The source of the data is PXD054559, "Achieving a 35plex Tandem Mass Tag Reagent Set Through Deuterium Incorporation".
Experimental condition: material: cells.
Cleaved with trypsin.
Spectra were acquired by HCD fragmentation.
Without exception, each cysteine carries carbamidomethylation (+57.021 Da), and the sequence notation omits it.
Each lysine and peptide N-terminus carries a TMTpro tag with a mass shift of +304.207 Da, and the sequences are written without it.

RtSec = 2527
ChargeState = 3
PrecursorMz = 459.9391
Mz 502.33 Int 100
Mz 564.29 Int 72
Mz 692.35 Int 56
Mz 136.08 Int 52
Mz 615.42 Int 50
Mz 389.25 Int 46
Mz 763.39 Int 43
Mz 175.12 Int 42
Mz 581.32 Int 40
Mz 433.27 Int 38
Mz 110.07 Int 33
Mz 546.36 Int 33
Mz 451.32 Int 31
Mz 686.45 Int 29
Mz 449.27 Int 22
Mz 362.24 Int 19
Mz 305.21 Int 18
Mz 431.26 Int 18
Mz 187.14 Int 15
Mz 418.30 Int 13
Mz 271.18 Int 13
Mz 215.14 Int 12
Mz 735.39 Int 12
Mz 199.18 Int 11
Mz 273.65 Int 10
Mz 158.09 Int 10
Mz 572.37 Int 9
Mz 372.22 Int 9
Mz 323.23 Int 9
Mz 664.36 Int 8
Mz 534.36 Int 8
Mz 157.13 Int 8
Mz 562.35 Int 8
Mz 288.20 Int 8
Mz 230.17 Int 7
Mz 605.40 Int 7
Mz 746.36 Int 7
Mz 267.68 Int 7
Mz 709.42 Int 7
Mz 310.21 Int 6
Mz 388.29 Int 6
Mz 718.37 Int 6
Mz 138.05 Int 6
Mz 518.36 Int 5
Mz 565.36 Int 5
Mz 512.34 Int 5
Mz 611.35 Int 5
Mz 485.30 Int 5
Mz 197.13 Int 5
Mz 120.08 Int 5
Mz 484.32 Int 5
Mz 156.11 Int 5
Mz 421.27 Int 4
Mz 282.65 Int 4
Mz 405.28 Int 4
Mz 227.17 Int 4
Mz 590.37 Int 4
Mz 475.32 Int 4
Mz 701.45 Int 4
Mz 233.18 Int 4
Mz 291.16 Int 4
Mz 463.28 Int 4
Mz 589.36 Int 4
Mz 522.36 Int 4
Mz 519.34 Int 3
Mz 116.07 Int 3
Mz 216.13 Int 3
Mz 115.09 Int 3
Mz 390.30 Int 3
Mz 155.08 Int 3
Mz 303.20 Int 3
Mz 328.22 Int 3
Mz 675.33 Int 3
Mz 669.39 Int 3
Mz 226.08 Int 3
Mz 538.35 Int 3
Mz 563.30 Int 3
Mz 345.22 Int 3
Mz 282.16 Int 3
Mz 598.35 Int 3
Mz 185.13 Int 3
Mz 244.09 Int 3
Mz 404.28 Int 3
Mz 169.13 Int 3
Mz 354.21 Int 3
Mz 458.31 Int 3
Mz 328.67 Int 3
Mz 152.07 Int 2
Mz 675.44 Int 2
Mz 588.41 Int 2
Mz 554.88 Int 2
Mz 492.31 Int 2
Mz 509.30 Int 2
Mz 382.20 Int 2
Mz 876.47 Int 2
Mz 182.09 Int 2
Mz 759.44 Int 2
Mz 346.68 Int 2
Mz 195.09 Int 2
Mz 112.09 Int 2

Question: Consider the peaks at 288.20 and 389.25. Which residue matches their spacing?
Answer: The residue mass of threonine (T) is 101.05, which matches the gap of 101.05.

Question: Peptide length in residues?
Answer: Its length is 10 residues.

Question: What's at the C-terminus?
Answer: Arginine, i.e. R.

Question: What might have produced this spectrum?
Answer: GSDQAIITLR 99%

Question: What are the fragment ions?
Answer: 112.09: Imm-R-NH3 | 157.13: internal AI-CO | 158.09: y1-NH3 | 175.12: y1 | 185.13: internal AI | 187.14: internal IT-CO | 197.13: internal IT-H2O | 199.18: internal II-CO | 215.14: internal IT | 227.17: internal II | 244.09: internal DQ | 271.18: y2-NH3 | 288.20: y2 | 305.21: intact tag | 310.21: internal IIT-H2O | 328.22: internal IIT | 362.24: b1 | 372.22: y3-NH3 | 389.25: y3 | 421.27: a2 | 431.26: b2-H2O | 449.27: b2 | 484.32: y4-H2O | 485.30: y4-NH3 | 502.33: y4 | 564.29: b3 | 615.42: y5 | 664.36: a4 | 675.33: b4-NH3 | 686.45: y6 | 692.35: b4 | 735.39: a5 | 746.36: b5-NH3 | 763.39: b5 | 876.47: b6

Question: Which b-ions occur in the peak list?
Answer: b1, b2, b3, b4, b5 and b6.